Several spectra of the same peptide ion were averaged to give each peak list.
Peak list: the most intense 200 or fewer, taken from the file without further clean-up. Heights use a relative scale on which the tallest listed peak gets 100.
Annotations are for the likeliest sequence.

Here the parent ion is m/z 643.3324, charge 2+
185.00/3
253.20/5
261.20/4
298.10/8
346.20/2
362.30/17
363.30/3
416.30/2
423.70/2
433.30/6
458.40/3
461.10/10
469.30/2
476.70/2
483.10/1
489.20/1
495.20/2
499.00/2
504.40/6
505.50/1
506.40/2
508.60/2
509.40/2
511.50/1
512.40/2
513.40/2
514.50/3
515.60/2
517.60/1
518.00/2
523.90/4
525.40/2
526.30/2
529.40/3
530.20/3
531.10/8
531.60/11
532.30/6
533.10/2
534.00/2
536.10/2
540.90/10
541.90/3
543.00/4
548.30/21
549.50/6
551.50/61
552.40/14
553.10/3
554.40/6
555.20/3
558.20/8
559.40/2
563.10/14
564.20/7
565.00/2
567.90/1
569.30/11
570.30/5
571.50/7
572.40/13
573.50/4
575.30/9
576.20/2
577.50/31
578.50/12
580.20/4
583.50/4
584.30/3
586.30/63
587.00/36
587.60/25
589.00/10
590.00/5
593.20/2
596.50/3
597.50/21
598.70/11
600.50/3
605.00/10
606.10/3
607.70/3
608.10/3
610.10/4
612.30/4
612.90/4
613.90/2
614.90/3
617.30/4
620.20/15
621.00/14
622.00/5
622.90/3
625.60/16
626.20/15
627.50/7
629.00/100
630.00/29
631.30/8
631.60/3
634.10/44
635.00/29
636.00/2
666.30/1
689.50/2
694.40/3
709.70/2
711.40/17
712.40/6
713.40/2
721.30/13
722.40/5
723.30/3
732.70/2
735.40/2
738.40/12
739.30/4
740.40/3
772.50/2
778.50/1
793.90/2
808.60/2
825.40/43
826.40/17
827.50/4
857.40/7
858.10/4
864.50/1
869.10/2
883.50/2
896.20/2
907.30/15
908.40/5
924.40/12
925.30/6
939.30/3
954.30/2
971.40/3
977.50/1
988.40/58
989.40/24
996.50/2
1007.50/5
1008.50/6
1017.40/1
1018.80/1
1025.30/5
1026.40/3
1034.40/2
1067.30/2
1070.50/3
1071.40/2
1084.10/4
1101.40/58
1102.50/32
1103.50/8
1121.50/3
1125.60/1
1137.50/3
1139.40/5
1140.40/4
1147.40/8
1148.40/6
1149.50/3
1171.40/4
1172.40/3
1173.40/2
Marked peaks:
551.50 → y8++
988.40 → y7
1101.40 → y8
634.10 → prec-H2O++
825.40 → y6
1102.50 → y8 isotope
989.40 → y7 isotope
548.30 → y4
362.30 → y3
826.40 → y6 isotope
711.40 → y5
907.30 → b7-NH3
721.30 → b6-NH3
738.40 → b6
924.40 → b7
461.10 → b4
575.30 → b5
298.10 → b3
1008.50 → b8-NH3
712.40 → y5 isotope
433.30 → a4
925.30 → b7 isotope
908.40 → b7-NH3 isotope
722.40 → b6-NH3 isotope
1007.50 → b8-H2O
261.20 → y2
739.30 → b6 isotope
363.30 → y3 isotope
576.20 → b5 isotope
Assignment: AILYNYWTNK [high]
Modified residues: none
Intensity explained: 37%

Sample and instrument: Sample species: Gallus gallus. The experiment used CID for fragmentation. Fragments were measured at unit resolution, so match them within 0.5 m/z.